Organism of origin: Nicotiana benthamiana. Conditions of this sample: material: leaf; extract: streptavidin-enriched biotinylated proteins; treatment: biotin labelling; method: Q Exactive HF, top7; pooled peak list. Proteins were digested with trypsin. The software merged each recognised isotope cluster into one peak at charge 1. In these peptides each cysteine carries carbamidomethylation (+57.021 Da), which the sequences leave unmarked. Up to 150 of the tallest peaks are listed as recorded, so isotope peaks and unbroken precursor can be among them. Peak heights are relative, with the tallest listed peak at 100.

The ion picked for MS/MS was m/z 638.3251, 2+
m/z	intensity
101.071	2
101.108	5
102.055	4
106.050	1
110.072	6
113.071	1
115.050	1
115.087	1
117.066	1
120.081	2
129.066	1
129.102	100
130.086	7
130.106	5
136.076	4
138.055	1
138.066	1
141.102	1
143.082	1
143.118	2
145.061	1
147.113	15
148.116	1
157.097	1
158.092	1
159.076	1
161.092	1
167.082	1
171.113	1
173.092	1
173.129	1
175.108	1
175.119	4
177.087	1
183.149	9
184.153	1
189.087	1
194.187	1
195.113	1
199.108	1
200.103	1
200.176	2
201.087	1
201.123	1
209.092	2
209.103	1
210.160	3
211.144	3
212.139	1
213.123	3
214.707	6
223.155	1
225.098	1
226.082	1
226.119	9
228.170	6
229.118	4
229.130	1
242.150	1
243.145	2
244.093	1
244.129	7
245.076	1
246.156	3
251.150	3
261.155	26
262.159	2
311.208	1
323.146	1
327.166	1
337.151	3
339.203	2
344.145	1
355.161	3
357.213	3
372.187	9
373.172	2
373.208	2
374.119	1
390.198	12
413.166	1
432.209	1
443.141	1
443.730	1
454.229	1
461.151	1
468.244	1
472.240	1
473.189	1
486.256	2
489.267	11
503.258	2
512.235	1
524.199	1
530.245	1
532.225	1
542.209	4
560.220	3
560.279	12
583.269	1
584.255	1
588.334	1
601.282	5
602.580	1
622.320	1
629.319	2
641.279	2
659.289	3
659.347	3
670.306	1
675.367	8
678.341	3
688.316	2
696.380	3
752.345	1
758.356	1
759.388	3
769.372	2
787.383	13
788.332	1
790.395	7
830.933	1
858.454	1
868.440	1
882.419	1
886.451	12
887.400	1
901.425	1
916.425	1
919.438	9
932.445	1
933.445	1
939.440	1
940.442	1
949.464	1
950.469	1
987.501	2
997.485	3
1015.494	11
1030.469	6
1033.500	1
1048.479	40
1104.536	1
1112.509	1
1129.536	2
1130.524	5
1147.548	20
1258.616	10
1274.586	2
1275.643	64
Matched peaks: [(129.102, "y1-H2O"), (1275.643, "parent"), (1048.479, "y9"), (261.155, "y2"), (1147.548, "y10"), (147.113, "y1"), (787.383, "b7"), (390.198, "y3"), (886.451, "b8"), (1015.494, "b9"), (489.267, "y4"), (372.187, "y3-H2O"), (919.438, "y8"), (675.367, "y6"), (244.129, "y2-NH3"), (790.395, "y7"), (130.086, "y1-NH3"), (228.170, "b2"), (1030.469, "y9-H2O"), (601.282, "b5"), (130.106, "y1-H2O isotope"), (1130.524, "y10-NH3"), (101.108, "a1"), (102.055, "Imm-E"), (229.118, "VE internal"), (997.485, "b9-H2O"), (211.144, "b2-NH3"), (210.160, "b2-H2O"), (357.213, "b3"), (759.388, "a7"), (262.159, "y2 isotope"), (769.372, "b7-H2O"), (1129.536, "b10"), (339.203, "b3-H2O"), (373.172, "y3-NH3"), (200.176, "a2"), (629.319, "parent-H2O^2+"), (987.501, "a9"), (486.256, "b4"), (243.145, "y2-H2O"), (688.316, "b6"), (201.123, "VE-CO internal"), (858.454, "a8"), (374.119, "EED internal"), (244.093, "EN internal"), (584.255, "b5-NH3"), (670.306, "b6-H2O"), (588.334, "y5"), (443.730, "b8^2+"), (472.240, "y4-NH3"), (868.440, "b8-H2O"), (583.269, "b5-H2O"), (226.082, "EN-H2O internal"), (468.244, "b4-H2O"), (461.151, "EEDS internal"), (901.425, "y8-H2O"), (473.189, "VEED internal"), (148.116, "y1 isotope"), (245.076, "ED internal"), (1112.509, "b10-NH3")]
Best match: KVEEDSVVENK, confident, 99%
Formula: C53H90N14O22; Bond coverage: 10 of 10; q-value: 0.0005; Source protein: Inositol hexakisphosphate and diphosphoinositol-pentakisphosphate kinase (LOC104242605, A0A1U7XVE5); Protein positions: 35-45; Order taken from the database: none